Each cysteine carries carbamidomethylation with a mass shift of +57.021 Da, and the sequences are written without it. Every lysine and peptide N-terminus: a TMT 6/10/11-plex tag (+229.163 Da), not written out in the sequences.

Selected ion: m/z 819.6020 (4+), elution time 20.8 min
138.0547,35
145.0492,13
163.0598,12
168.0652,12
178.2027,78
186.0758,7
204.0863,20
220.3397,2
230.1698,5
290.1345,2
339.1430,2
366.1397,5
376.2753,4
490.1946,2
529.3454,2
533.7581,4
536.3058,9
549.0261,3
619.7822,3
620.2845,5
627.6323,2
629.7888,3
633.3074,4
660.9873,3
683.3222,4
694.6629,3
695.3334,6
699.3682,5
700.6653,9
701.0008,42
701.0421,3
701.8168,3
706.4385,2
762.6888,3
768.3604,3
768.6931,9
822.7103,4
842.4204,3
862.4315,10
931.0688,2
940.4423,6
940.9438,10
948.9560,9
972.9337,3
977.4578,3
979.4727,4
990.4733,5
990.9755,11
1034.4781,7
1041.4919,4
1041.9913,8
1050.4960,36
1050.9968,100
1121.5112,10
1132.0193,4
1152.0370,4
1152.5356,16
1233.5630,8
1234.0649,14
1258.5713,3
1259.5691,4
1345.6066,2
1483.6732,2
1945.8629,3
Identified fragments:
376.2753  y1+ +K
536.3058  y2+ +C
699.3682  y3+ +Y
862.4315  y4+ +Y
977.4578  y5+ +D
1034.4781  y6+ +G
1121.5112  y7+ +S
1258.5713  y8+ +H
629.7888  y8++
1345.6066  y9+ +S
138.0547  HexNAc fragment
168.0652  HexNAc-2H2O
186.0758  HexNAc-H2O
204.0863  HexNAc
366.1397  HexHexNAc
700.6653  Y1+++
768.3604  Y2+++
948.9560  Y0++
1050.4960  Y1++
1152.0370  Y2++
339.1430  int(NHS)
230.1698  cleaved tag
1259.5691  y8+ isotope
Match: ANHSHSGDYYCK plus an N-glycan near 1378 Da; its composition is open (0.90)

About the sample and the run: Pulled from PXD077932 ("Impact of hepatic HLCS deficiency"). The sample was prepared from Mus musculus. Experimental condition: run type: fraction series; material: liver; genotype: Hlcs floxed; time: 24 h fasted; tmt mix: eGFP-injected control and iCre-injected Hlcs liver knockout; fraction: 18. The protein sample was treated with trypsin for digestion. These are HCD spectra acquired on Orbitrap Fusion Lumos.